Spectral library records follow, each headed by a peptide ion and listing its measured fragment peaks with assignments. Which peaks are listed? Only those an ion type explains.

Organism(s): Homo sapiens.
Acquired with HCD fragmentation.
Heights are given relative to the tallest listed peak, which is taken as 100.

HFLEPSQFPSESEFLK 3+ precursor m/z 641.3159
147.113, 11.1 (y1)
233.164, 6.1 (FL-CO internal)
261.159, 5.6 (FL internal)
285.134, 24.5 (b2)
295.140, 8.1 (PSQ-H2O internal)
313.151, 7.1 (PSQ internal)
347.172, 12.9 (b6-H2O^2)
380.207, 13.4 (b3-H2O)
398.217, 8.0 (b3)
407.265, 8.1 (y3)
411.199, 6.6 (b7-H2O^2)
468.736, 42.4 (y8^2)
527.260, 79.3 (b4)
530.208, 7.5 (PSESE internal)
623.338, 8.0 (y5)
677.278, 7.5 (PSESEF internal)
693.335, 24.1 (b6-H2O)
711.341, 10.1 (b6)
752.377, 9.7 (y6)
821.386, 13.1 (b7-H2O)
839.405, 75.5 (b7)
918.453, 6.0 (y8-H2O)
936.465, 100.0 (y8)
986.470, 13.6 (b8)
Confidence in the match: very high

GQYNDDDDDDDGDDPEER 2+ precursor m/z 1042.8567
169.060, 9.9 (b2-NH3)
175.118, 9.2 (y1)
186.087, 28.7 (b2)
230.076, 2.0 (ND internal)
278.113, 5.4 (YN internal)
304.160, 15.6 (y2)
349.149, 6.1 (b3)
393.139, 4.7 (YND internal)
433.203, 3.1 (y3)
446.168, 3.4 (b4-NH3)
508.169, 3.1 (YNDD internal)
512.243, 3.0 (y4-H2O)
513.235, 2.8 (y4-NH3)
530.256, 100.0 (y4)
561.192, 2.3 (b5-NH3)
578.217, 2.4 (b5)
645.281, 17.9 (y5)
676.221, 2.1 (b6-NH3)
760.308, 3.6 (y6)
817.330, 20.0 (y7)
932.357, 11.9 (y8)
950.303, 3.4 (y16^2)
1047.388, 9.3 (y9)
1162.406, 11.0 (y10)
1277.439, 8.9 (y11)
1392.459, 8.5 (y12)
1507.488, 10.7 (y13)
1555.449, 2.1 (b14)
1622.522, 11.2 (y14)
1736.562, 9.6 (y15)
1899.641, 4.8 (y16)
Confidence in the match: very high

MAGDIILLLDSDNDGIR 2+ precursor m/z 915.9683
175.119, 15.5 (y1)
199.181, 7.4 (II-CO internal)
203.085, 11.7 (b2)
227.175, 19.4 (II internal)
244.092, 7.1 (AGD internal)
286.140, 7.1 (GDI internal)
345.223, 61.2 (y3)
357.175, 22.6 (AGDI internal)
375.131, 63.6 (b4)
460.221, 30.8 (a5)
470.205, 11.2 (b5-H2O)
488.216, 42.1 (b5)
556.282, 12.9 (y5-H2O)
573.306, 15.3 (a6)
574.299, 26.8 (y5)
601.298, 34.8 (b6)
689.319, 11.8 (y6)
714.384, 22.5 (b7)
776.347, 48.1 (y7)
827.470, 13.5 (b8)
891.379, 86.4 (y8)
1004.462, 97.0 (y9)
1117.547, 93.5 (y10)
1230.628, 100.0 (y11)
1343.706, 46.5 (y12)
Confidence in the match: very high